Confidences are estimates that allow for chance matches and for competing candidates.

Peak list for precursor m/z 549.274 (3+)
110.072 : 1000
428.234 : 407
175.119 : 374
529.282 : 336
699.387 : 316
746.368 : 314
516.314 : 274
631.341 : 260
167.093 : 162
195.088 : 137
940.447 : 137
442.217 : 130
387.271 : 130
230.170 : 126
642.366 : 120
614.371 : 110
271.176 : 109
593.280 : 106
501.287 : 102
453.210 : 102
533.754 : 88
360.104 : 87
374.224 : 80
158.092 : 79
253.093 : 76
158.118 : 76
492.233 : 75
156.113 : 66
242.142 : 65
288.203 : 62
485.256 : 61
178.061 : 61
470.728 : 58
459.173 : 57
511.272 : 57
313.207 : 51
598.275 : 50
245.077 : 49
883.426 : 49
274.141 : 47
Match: (tmt)-M(ox)DTIGHDDEVIR
Confidence: 0.99
Mods: a TMT 6/10/11-plex tag on the N-terminus and oxidation on M1 | Theoretical neutral mass: 1644.7980 Da | Share of listed intensity explained: 83% | Bond coverage: 10 of 11 | Source protein: Ubiquitin carboxyl-terminal hydrolase 9X (Usp9x, P70398) | Precursor neutral mass: 1644.800 Da
Fragment annotation: 110.072 [immonium H], 428.234 [b2-CH4SO], 175.119 [y1], 529.282 [b3-CH4SO], 699.387 [b5-CH4SO], 746.368 [y6], 516.314 [y4], 631.341 [y5], 167.093 [int GH-CO], 195.088 [int GH], 940.447 [y8], 442.217 [y7^2+], 387.271 [y3], 230.170 [intact tag], 642.366 [b4-CH4SO], 271.176 [y2-NH3], 593.280 [b3], 360.104 [int DDE], 158.092 [y1-NH3], 253.093 [int HD], 492.233 [b2], 288.203 [y2], 470.728 [y8^2+], 459.173 [int DDEV], 245.077 [int DE], 883.426 [y7]

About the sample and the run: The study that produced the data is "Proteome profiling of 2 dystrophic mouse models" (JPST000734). Taxon: Mus musculus. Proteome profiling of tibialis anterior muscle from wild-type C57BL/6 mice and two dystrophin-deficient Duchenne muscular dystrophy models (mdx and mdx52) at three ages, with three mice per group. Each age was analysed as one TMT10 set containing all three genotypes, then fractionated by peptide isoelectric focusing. Sample conditions: strain: C57BL/6 background; material: tibialis anterior muscle; health: mixed: healthy and Duchenne muscular dystrophy models; time: 80 weeks of age; multiplexed genotypes: wild type, mdx, mdx52 (3 mice each); fraction: IEF fraction 24. The protease here was trypsin. MS2 spectra: HCD, acquired on Q Exactive.